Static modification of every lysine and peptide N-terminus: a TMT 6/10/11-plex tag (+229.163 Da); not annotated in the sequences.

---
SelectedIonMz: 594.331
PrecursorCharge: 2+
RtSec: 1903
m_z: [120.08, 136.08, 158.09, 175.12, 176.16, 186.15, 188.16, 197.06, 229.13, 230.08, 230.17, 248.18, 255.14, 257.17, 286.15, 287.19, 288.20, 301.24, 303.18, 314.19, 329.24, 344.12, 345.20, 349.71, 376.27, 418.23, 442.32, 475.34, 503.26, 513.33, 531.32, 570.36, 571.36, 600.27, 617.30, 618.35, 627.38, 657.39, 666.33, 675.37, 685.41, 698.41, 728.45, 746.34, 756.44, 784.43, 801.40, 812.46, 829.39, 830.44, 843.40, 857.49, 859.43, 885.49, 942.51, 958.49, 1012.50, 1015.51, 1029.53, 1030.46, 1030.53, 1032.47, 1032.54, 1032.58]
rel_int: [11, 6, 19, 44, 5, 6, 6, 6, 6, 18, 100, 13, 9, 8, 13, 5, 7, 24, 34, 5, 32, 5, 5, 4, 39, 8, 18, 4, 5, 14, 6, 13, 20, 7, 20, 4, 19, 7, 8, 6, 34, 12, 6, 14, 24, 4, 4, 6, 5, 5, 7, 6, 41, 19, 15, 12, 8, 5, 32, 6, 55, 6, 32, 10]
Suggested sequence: VIENAEGAR
P(correct): 0.99
Mods: only the fixed ones
Share of listed intensity explained: 52%
Bond coverage: 8 of 8
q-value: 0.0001
Protein match: Heat shock 70 kDa protein cognate 5 (Hsc70-5, P29845)
Marked peaks: y1-NH3 = 158.09, y1 = 175.12, y2-NH3 = 229.13, intact tag = 230.17, y3-NH3 = 286.15, a1 = 301.24, y3 = 303.18, b1 = 329.24, b2 = 442.32, y5 = 503.26, b3 = 571.36, y6-NH3 = 600.27, y6 = 617.30, b4 = 685.41, a5 = 728.45, y7 = 746.34, b5 = 756.44, a6 = 857.49, y8 = 859.43, b6 = 885.49, b7 = 942.51

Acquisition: The material is from Drosophila melanogaster. Proteins were proteolysed with trypsin. Measured on Orbitrap Fusion (HCD).